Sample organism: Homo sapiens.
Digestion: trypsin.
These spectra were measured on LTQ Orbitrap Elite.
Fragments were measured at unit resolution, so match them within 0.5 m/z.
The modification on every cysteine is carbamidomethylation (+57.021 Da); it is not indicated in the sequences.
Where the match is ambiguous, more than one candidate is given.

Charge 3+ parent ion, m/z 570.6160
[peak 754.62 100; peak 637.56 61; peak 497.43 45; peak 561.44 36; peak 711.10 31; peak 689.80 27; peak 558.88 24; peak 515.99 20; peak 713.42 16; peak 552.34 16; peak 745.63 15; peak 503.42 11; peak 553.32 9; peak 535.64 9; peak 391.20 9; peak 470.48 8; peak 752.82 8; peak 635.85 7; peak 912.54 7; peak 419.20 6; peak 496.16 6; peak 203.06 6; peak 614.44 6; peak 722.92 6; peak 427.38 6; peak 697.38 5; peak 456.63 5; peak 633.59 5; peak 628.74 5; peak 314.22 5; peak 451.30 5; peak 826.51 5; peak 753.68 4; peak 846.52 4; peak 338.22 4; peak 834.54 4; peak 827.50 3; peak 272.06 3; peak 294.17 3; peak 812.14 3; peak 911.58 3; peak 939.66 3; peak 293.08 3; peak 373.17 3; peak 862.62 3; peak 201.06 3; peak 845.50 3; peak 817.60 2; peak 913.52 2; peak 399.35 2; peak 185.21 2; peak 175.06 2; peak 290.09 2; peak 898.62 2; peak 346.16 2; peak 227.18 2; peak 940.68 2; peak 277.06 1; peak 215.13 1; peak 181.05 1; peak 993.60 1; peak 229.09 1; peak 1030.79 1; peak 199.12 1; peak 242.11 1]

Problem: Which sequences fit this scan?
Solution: SDSFENPVLQQHFR(+6.02), probability 0.99

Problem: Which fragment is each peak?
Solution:
  175.06 a(2)
  203.06 b(2)
  272.06 b(3)-H2O
  290.09 b(3)
  419.20 b(4)-H2O
  497.43 y(12)-H2O+++
  503.42 y(12)+++
  515.99 y(8)++
  637.56 y(10)++
  711.10 y(11)++
  745.63 y(12)-H2O++
  754.62 y(12)++
  812.14 y(13)++
  834.54 y(6)